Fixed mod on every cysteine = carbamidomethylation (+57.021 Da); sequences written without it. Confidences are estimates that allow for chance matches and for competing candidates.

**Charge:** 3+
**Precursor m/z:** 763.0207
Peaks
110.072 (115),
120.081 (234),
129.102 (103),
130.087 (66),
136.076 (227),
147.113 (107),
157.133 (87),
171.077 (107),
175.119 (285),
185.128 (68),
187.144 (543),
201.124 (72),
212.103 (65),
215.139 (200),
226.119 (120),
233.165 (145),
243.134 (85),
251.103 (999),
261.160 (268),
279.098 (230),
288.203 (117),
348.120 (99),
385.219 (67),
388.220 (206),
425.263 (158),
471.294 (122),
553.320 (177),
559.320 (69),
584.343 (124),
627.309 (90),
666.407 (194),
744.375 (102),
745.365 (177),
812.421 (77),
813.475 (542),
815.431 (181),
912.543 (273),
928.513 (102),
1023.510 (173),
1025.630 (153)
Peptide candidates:
- DYSTEGM[Oxidation]SNNM[Oxidation]LVFLQHLR (0.99)
Modified residues: oxidation on M7 and oxidation on M11
Elemental formula: C97H151N27O33S2
Monoisotopic mass: 2286.0409 Da
Share of listed intensity explained: 58%
Bond coverage: 9 of 18
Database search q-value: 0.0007
Annotated peaks: 110.072: immonium H, 120.081: immonium F, 136.076: immonium Y, 175.119: y_1+, 233.165: internal FL-CO, 251.103: a_2+, 261.160: internal FL, 279.098: b_2+, 288.203: y_2+, 348.120: b_3-H2O+, 425.263: y_3+, 553.320: y_4+, 666.407: y_5+, 813.475: y_6+, 912.543: y_7+, 1025.630: y_8+

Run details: Species in the dataset: Spodoptera frugiperda and Trichoplusia ni. Experimental condition: strain: Sf21; material: cells; extract: tryptic peptides, high pH reversed-phase prefractionated; method: MaxQuant Andromeda peak list, HCD FTMS. For digestion, trypsin was used. Where isotope peaks gave a fragment's charge, it was converted to its singly charged m/z.